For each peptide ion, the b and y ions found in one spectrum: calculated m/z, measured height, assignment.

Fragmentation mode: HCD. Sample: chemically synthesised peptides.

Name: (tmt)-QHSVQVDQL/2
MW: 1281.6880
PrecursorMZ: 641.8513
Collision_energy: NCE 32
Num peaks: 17
132.102 1 y1
260.160 8 y2
341.198 10 b4^2+
358.229 6 b1
375.187 5 y3
405.227 100 b5^2+
454.761 26 b6^2+
474.256 2 y4
495.288 13 b2
512.275 72 b7^2+
576.304 21 b8^2+
582.320 17 b3
602.314 2 y5
681.388 34 b4
809.447 34 b5
908.515 15 b6
1023.542 22 b7

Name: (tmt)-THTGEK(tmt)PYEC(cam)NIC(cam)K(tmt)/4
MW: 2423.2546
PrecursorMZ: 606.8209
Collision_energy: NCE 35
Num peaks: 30
234.642 2 b2^2+
268.657 7 y2^2+
285.166 3 b3^2+
313.677 2 b4^2+
325.199 3 y3^2+
331.218 3 b1
371.554 12 b6^3+
376.276 40 y1
378.198 6 b5^2+
403.905 4 b7^3+
458.259 8 b8^3+
468.277 8 b2
501.273 18 b9^3+
536.306 100 y2
554.617 15 b10^3+
556.827 67 b6^2+
569.324 2 b3
592.631 19 b11^3+
605.353 2 b7^2+
630.326 5 b12^3+
649.390 14 y3
686.885 8 b8^2+
751.406 18 b9^2+
755.389 4 b5
763.433 6 y4
831.422 9 b10^2+
835.444 1 y9^2+
888.443 23 b11^2+
923.464 3 y5
944.985 2 b12^2+

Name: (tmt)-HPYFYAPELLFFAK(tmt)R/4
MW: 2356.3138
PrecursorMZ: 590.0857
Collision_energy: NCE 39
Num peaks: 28
175.119 11 y1
232.645 3 b2^2+
314.176 31 b3^2+
367.229 69 b1
375.745 2 y4^2+
387.710 30 b4^2+
449.279 6 y5^2+
450.610 11 y9^3+
464.282 4 b2
469.242 7 b5^2+
504.761 1 b6^2+
505.821 10 y6^2+
562.363 29 y7^2+
603.414 3 y3
626.884 21 y8^2+
627.345 26 b3
675.411 100 y9^2+
710.929 31 y10^2+
750.482 3 y4
774.414 19 b4
792.461 14 y11^2+
865.995 7 y12^2+
897.551 5 y5
937.477 4 b5
1008.514 2 b6
1010.635 4 y6
1123.719 2 y7
1349.814 1 y9

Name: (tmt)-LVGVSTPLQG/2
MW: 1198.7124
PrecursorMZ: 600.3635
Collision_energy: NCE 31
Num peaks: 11
204.098 44 y2
317.182 4 y3
343.254 7 b1
414.235 37 y4
442.323 9 b2
499.344 14 b3
515.282 3 y5
598.413 35 b4
685.445 33 b5
786.492 100 b6
996.629 38 b8

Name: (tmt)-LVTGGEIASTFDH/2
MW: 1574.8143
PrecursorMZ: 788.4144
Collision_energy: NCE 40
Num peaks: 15
156.077 100 y1
271.104 40 y2
343.254 45 b1
418.172 10 y3
442.323 27 b2
519.220 3 y4
543.370 12 b3
600.392 7 b4
606.252 3 y5
657.413 11 b5
677.289 3 y6
786.456 56 b6
899.540 14 b7
970.577 8 b8
1057.609 2 b9

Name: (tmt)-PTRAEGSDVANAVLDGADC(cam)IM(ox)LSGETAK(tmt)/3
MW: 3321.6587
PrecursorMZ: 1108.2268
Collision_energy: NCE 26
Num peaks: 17
376.276 25 y1
522.270 25 b8^2+
548.361 12 y3
699.862 25 b12^2+
734.425 25 y5
749.397 50 b13^2+
805.939 25 b14^2+
821.457 38 y6
863.452 100 b15^2+
927.481 12 b17^2+
934.541 12 y7
984.995 25 b18^2+
1065.010 12 b19^2+
1081.576 25 y8
1121.552 25 b20^2+
1195.070 25 b21^2+
1251.612 12 b22^2+

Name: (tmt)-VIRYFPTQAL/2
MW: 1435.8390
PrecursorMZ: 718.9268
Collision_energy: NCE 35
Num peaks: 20
132.102 15 y1
203.139 11 y2
329.239 18 b1
331.198 5 y3
442.323 7 b2
454.781 16 b5^2+
503.308 17 b6^2+
529.298 15 y5
553.832 21 b7^2+
598.424 7 b3
617.861 100 b8^2+
653.379 48 b9^2+
676.366 5 y6
761.487 4 b4
908.556 16 b5
995.531 3 y8
1005.608 2 b6
1106.656 10 b7
1108.615 14 y9
1234.715 6 b8